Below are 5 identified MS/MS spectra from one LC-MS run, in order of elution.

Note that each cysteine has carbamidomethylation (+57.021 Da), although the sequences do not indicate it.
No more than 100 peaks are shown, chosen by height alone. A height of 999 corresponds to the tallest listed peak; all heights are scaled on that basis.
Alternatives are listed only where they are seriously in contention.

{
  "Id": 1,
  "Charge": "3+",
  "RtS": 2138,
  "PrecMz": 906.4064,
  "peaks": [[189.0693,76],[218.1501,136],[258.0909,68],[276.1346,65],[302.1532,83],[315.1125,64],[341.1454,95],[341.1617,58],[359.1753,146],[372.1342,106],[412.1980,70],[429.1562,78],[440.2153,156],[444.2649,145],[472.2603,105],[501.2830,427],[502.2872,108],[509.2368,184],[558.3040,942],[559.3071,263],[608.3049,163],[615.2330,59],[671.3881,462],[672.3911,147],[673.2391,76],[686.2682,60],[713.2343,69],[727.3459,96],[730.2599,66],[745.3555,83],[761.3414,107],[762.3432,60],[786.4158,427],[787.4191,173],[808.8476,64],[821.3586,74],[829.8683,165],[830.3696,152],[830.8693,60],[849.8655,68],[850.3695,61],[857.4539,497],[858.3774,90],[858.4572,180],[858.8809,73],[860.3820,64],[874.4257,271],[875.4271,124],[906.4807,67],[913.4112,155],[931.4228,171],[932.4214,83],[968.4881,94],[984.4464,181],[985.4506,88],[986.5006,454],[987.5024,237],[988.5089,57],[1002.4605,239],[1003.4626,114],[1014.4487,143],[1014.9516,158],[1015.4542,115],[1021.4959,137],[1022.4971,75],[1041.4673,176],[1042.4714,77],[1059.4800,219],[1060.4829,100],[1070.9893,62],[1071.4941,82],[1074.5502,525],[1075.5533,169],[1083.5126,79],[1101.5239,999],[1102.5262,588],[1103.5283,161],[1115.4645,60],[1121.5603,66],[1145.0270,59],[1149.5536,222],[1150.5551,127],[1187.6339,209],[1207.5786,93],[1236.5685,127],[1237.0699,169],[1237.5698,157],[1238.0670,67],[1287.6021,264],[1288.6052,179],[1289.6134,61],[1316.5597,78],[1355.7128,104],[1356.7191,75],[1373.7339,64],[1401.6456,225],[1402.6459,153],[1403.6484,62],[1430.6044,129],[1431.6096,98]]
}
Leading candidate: MGIGLGSEN[Deamidated]AAGPCNWDEADIGPWAK
Estimated confidence: 0.99
Mods: deamidation on N9 | Calculated mass: 2716.1898 Da | Order taken from the database: M1-G2, G6-E8, P13-C14, P23-W24, A25-K26
Fragment matches: 1101.5239 y10, 558.3040 y5, 1102.5262 y10 iso1, 857.4539 y8, 671.3881 y6, 986.5006 y9, 501.2830 y4, 786.4158 y7, 1287.6021 y11, 559.3071 y5 iso1, 1002.4605 b11, 987.5024 y9 iso1, 1401.6456 y12, 1059.4800 b12, 984.4464 b11-H2O, 858.4572 y8 iso1, 1288.6052 y11 iso1, 1041.4673 b12-H2O, 787.4191 y7 iso1, 931.4228 b10, 829.8683 y14 2+, 1103.5283 y10 iso2, 913.4112 b10-H2O, 1402.6459 y12 iso1, 830.3696 y14 2+ iso1, 672.3911 y6 iso1, 359.1753 b4, 444.2649 a5, 218.1501 y2, 1430.6044 b15, 1003.4626 b11 iso1, 502.2872 y4 iso1, 372.1342 internal PCN, 472.2603 b5, 1060.4829 b12 iso1, 1431.6096 b15 iso1, 727.3459 b8-H2O, 968.4881 y9-H2O, 858.3774 y15 2+, 985.4506 b11-H2O iso1, 745.3555 b8, 302.1532 b3, 932.4214 b10 iso1, 1083.5126 y10-H2O, 429.1562 internal GPCN, 1316.5597 b14, 1042.4714 b12-H2O iso1, 189.0693 b2, 673.2391 internal PCNWD, 821.3586 y14-NH3 2+, 858.8809 y15 2+ iso1, 412.1980 internal GPWA, 849.8655 y15-NH3 2+, 258.0909 internal PC, 860.3820 b9, 315.1125 internal GPC, 1403.6484 y12 iso2, 850.3695 y15-NH3 2+ iso1, 1289.6134 y11 iso2, 830.8693 y14 2+ iso2, 341.1617 b4-H2O, 988.5089 y9 iso2

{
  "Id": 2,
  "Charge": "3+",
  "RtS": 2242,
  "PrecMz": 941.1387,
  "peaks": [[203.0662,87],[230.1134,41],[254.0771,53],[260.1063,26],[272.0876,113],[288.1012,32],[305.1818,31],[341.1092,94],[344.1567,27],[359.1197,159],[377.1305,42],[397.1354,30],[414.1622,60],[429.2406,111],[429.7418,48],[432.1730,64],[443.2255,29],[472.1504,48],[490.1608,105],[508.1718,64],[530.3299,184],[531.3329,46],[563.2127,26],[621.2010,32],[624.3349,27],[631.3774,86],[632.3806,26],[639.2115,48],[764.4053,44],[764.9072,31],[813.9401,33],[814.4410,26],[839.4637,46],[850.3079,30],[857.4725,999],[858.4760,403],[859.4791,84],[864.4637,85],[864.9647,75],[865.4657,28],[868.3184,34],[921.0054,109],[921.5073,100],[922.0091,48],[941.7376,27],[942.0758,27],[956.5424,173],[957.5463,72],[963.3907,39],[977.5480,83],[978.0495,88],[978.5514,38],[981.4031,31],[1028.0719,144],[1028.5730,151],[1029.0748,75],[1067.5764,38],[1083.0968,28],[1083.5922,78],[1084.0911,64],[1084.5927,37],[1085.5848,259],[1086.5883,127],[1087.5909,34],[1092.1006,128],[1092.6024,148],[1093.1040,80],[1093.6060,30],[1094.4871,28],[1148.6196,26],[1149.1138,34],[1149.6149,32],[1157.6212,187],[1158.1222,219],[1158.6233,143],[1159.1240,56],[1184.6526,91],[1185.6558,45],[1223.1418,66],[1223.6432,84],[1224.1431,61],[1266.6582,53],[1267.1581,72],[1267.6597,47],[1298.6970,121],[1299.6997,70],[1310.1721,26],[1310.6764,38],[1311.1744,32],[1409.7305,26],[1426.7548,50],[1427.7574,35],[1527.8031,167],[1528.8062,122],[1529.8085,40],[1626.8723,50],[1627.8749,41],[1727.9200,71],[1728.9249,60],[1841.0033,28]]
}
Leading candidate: DSSSMMQTLLTVTQNVEVPETPKASK
Estimated confidence: 0.99
Mods: none | Calculated mass: 2820.3885 Da | Order taken from the database: D1-S2, P19-E20, P22-K23, A24-K26
Fragment matches: 857.4725 y8, 858.4760 y8 iso1, 1085.5848 y10, 1158.1222 y21 2+ iso1, 1157.6212 y21 2+, 530.3299 y5, 956.5424 y9, 1527.8031 y14, 359.1197 b4-H2O, 1028.5730 y19 2+ iso1, 1092.6024 y20 2+ iso1, 1028.0719 y19 2+, 1158.6233 y21 2+ iso2, 1092.1006 y20 2+, 1086.5883 y10 iso1, 1528.8062 y14 iso1, 1298.6970 y12, 272.0876 b3-H2O, 429.2406 y8 2+, 921.0054 y17 2+, 490.1608 b5-H2O, 921.5073 y17 2+ iso1, 1184.6526 y11, 978.0495 y18 2+ iso1, 203.0662 b2, 631.3774 y6, 864.4637 y16 2+, 859.4791 y8 iso2, 1223.6432 y22 2+ iso1, 977.5480 y18 2+, 1093.1040 y20 2+ iso2, 1083.5922 y20-NH3 2+, 864.9647 y16 2+ iso1, 1029.0748 y19 2+ iso2, 1267.1581 y23 2+ iso1, 957.5463 y9 iso1, 1727.9200 y16, 1299.6997 y12 iso1, 1223.1418 y22 2+, 1084.0911 y20-NH3 2+ iso1, 508.1718 b5, 1224.1431 y22 2+ iso2, 1728.9249 y16 iso1, 1159.1240 y21 2+ iso3, 1266.6582 y23 2+, 1426.7548 y13, 1626.8723 y15, 429.7418 y8 2+ iso1, 922.0091 y17 2+ iso2, 639.2115 b6, 1267.6597 y23 2+ iso2, 839.4637 y8-H2O, 531.3329 y5 iso1, 1185.6558 y11 iso1, 764.4053 y14 2+, 377.1305 b4, 230.1134 internal QT, 1627.8749 y15 iso1, 1529.8085 y14 iso2, 963.3907 b9-H2O, 1310.6764 y24 2+ iso1, 978.5514 y18 2+ iso2, 1067.5764 y10-H2O, 1084.5927 y20-NH3 2+ iso2, 1427.7574 y13 iso1, 1149.1138 y21-H2O 2+ iso1, 868.3184 b8, 1087.5909 y10 iso2, 813.9401 y15 2+, 1149.6149 y21-H2O 2+ iso2, 621.2010 b6-H2O, 1311.1744 y24 2+ iso2, 764.9072 y14 2+ iso1, 305.1818 y3, 981.4031 b9, 1093.6060 y20 2+ iso3, 850.3079 b8-H2O, 443.2255 internal VTQN, 865.4657 y16 2+ iso2, 1083.0968 y20-H2O 2+, 1094.4871 b10, 1841.0033 y17, 344.1567 internal TQN, 624.3349 internal PETPKA, 260.1063 internal MQ, 632.3806 y6 iso1, 1148.6196 y21-H2O 2+, 1310.1721 y24 2+, 814.4410 y15 2+ iso1, 1409.7305 y13-NH3

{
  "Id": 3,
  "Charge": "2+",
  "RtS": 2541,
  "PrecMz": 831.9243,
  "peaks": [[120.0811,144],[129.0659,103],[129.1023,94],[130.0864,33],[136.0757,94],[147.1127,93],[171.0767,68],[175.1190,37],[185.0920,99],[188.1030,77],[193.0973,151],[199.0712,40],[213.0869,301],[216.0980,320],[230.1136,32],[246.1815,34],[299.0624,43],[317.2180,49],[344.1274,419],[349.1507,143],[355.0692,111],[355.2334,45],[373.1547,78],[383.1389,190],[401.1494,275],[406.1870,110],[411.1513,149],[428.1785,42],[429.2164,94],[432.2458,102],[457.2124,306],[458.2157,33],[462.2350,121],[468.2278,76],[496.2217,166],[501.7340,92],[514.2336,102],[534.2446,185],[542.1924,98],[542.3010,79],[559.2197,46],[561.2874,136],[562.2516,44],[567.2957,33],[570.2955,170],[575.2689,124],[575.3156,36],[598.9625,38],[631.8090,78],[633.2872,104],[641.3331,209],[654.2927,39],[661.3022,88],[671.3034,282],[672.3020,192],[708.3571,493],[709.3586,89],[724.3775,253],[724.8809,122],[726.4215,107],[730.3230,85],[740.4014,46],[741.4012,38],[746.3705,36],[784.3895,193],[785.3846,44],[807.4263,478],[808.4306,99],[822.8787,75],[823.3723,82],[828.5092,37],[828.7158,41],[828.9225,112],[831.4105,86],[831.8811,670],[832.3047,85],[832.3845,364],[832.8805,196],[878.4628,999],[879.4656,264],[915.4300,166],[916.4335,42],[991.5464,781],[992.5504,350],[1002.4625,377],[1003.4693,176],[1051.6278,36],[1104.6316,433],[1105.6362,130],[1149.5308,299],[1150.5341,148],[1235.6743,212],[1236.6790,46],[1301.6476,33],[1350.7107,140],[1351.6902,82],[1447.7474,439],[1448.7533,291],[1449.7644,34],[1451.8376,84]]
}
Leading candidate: TNPDMLLAVFEDAVK
Estimated confidence: 0.99
Mods: none | Calculated mass: 1661.8335 Da | Order taken from the database: T1-N2
Fragment matches: 878.4628 y8, 991.5464 y9, 708.3571 y6, 807.4263 y7, 1447.7474 y13, 1104.6316 y10, 344.1274 internal PDM, 992.5504 y9 iso1, 216.0980 b2, 457.2124 internal PDML, 213.0869 internal PD, 1448.7533 y13 iso1, 879.4656 y8 iso1, 724.3775 y13 2+, 1235.6743 y11, 641.3331 internal PDMLLA, 570.2955 internal PDMLL, 411.1513 b4-NH3, 120.0811 immonium F, 1350.7107 y12, 561.2874 y5, 1105.6362 y10 iso1, 724.8809 y13 2+ iso1, 432.2458 y4, 185.0920 internal PD-CO, 808.4306 y7 iso1, 542.1924 b5-NH3, 129.1023 y1-H2O, 147.1127 y1, 709.3586 y6 iso1, 188.1030 a2, 317.2180 y3, 559.2197 b5, 1236.6790 y11 iso1, 428.1785 b4, 199.0712 b2-NH3, 654.2927 b6-H2O, 1449.7644 y13 iso2, 246.1815 y2, 130.0864 y1-NH3, 458.2157 internal PDML iso1

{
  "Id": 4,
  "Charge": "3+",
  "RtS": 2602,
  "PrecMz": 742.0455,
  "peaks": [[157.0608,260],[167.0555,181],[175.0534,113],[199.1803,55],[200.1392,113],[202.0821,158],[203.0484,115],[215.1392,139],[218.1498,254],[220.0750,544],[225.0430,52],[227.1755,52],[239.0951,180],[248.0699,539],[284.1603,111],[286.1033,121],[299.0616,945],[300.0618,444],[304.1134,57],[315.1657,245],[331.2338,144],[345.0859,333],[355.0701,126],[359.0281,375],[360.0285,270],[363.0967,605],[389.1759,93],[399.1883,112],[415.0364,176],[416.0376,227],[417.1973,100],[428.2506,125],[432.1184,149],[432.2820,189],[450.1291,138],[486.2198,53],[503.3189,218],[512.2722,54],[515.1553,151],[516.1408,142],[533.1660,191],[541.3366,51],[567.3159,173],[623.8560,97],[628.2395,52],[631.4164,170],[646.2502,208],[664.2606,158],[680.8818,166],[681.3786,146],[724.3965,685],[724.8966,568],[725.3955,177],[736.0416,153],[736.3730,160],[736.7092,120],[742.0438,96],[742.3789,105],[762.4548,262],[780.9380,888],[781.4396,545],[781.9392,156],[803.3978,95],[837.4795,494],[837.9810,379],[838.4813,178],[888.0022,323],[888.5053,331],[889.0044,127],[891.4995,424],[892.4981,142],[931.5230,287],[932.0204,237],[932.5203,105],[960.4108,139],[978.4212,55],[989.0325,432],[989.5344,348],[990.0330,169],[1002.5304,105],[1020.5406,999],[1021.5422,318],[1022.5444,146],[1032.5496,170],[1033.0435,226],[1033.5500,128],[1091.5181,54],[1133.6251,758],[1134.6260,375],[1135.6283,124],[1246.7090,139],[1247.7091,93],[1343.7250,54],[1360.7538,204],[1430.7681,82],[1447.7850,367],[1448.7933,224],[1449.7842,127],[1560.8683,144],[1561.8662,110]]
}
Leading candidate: CSDSTLLSNLLEEMKATLAK
Estimated confidence: 0.99
Mods: only the fixed ones | Calculated mass: 2223.1127 Da | Order taken from the database: A19-K20
Fragment matches: 1020.5406 y9, 780.9380 y14 2+, 1133.6251 y10, 724.3965 y13 2+, 363.0967 b3, 724.8966 y13 2+ iso1, 781.4396 y14 2+ iso1, 220.0750 a2, 248.0699 b2, 837.4795 y15 2+, 989.0325 y18 2+, 891.4995 y8, 837.9810 y15 2+ iso1, 1134.6260 y10 iso1, 1447.7850 y13, 989.5344 y18 2+ iso1, 345.0859 b3-H2O, 888.5053 y16 2+ iso1, 888.0022 y16 2+, 1021.5422 y9 iso1, 931.5230 y17 2+, 762.4548 y7, 218.1498 y2, 315.1657 internal LSN, 932.0204 y17 2+ iso1, 1033.0435 y19 2+ iso1, 1448.7933 y13 iso1, 503.3189 y5, 646.2502 b6-H2O, 1360.7538 y12, 533.1660 b5-H2O, 432.2820 y4, 838.4813 y15 2+ iso2, 725.3955 y13 2+ iso2, 567.3159 y10 2+, 631.4164 y6, 1032.5496 y19 2+, 990.0330 y18 2+ iso2, 680.8818 y12 2+, 736.3730 parent-H2O 3+ iso1, 664.2606 b6, 202.0821 internal SN, 781.9392 y14 2+ iso2, 736.0416 parent-H2O 3+, 432.1184 b4-H2O, 681.3786 y12 2+ iso1, 1022.5444 y9 iso2, 331.2338 y3, 1560.8683 y14, 892.4981 y8 iso1, 960.4108 b9-H2O, 1246.7090 y11, 215.1392 internal TL, 450.1291 b4, 1033.5500 y19 2+ iso2, 889.0044 y16 2+ iso2, 1449.7842 y13 iso2, 428.2506 internal LLSN, 1135.6283 y10 iso2, 286.1033 internal DST-H2O, 736.7092 parent-H2O 3+ iso2, 200.1392 y2-H2O, 1561.8662 y14 iso1, 742.3789 parent 3+ iso1, 1002.5304 y9-H2O, 932.5203 y17 2+ iso2, 417.1973 internal DSTL, 623.8560 y11 2+, 742.0438 parent 3+, 1247.7091 y11 iso1, 1430.7681 y13-NH3, 304.1134 internal DST, 978.4212 b9, 199.1803 internal LL-CO, 1343.7250 y12-NH3, 227.1755 internal LL

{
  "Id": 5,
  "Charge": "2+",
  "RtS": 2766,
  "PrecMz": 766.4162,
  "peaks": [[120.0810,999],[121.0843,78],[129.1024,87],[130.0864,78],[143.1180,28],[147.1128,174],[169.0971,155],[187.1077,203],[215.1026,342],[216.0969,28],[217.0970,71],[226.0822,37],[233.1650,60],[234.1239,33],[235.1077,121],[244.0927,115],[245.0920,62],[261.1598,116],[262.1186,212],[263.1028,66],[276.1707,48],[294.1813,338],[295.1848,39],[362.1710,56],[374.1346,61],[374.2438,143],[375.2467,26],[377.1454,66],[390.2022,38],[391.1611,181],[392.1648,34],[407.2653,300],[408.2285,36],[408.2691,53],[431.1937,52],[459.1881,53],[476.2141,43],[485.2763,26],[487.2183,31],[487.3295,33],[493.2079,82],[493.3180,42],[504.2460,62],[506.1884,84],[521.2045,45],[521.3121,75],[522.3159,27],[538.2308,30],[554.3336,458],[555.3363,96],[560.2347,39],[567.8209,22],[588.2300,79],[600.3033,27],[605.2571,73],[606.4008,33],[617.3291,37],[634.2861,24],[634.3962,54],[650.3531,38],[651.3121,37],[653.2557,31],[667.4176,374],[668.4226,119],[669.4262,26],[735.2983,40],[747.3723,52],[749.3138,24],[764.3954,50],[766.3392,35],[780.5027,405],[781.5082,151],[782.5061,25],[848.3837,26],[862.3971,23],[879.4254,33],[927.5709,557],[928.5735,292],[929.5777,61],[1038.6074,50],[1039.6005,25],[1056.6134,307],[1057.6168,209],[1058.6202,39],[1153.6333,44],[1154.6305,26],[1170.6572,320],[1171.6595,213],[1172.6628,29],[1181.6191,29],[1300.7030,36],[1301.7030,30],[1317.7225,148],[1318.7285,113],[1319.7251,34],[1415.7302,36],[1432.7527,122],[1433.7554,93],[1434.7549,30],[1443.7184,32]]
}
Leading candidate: VDFNEFLLFIFK
Estimated confidence: 0.99
Mods: none | Calculated mass: 1530.8123 Da | Order taken from the database: none
Fragment matches: 120.0810 immonium F, 927.5709 y7, 554.3336 y4, 780.5027 y6, 667.4176 y5, 215.1026 b2, 294.1813 y2, 1170.6572 y9, 1056.6134 y8, 407.2653 y3, 928.5735 y7 iso1, 1171.6595 y9 iso1, 262.1186 internal FN, 1057.6168 y8 iso1, 187.1077 a2, 391.1611 internal FNE, 147.1128 y1, 781.5082 y6 iso1, 1317.7225 y10, 374.2438 internal FLL, 1432.7527 y11, 235.1077 internal DF-CO, 668.4226 y5 iso1, 261.1598 internal FL, 244.0927 internal NE, 1318.7285 y10 iso1, 555.3363 y4 iso1, 1433.7554 y11 iso1, 129.1024 y1-H2O, 506.1884 internal DFNE, 588.2300 b5-NH3, 130.0864 y1-NH3, 121.0843 immonium F iso1, 521.3121 internal FLLF, 605.2571 b5, 263.1028 internal DF, 377.1454 internal DFN, 504.2460 internal NEFL, 929.5777 y7 iso2, 233.1650 internal FL-CO, 362.1710 b3, 459.1881 b4-NH3, 408.2691 y3 iso1, 1038.6074 y8-H2O, 276.1707 y2-H2O, 1153.6333 y9-NH3, 476.2141 b4, 735.2983 b6-NH3, 1058.6202 y8 iso2, 295.1848 y2 iso1, 390.2022 internal EFL, 226.0822 internal NE-H2O, 408.2285 internal FIF, 1300.7030 y10-NH3, 1415.7302 y11-NH3, 392.1648 internal FNE iso1, 1319.7251 y10 iso2, 487.3295 internal LLFI, 234.1239 internal FN-CO, 1301.7030 y10-NH3 iso1, 1434.7549 y11 iso2, 538.2308 internal FNEF, 1172.6628 y9 iso2, 216.0969 internal NE-CO, 522.3159 internal FLLF iso1, 1154.6305 y9-NH3 iso1, 669.4262 y5 iso2, 375.2467 internal FLL iso1, 848.3837 b7-NH3, 782.5061 y6 iso2

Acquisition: Sample organism: Homo sapiens. Recorded for this sample: strain: HEK293T; material: cells; treatment: MAGED2 wild type bait; genotype: MAGED2 wild type. Proteins were proteolysed with trypsin. Fragmentation type: HCD.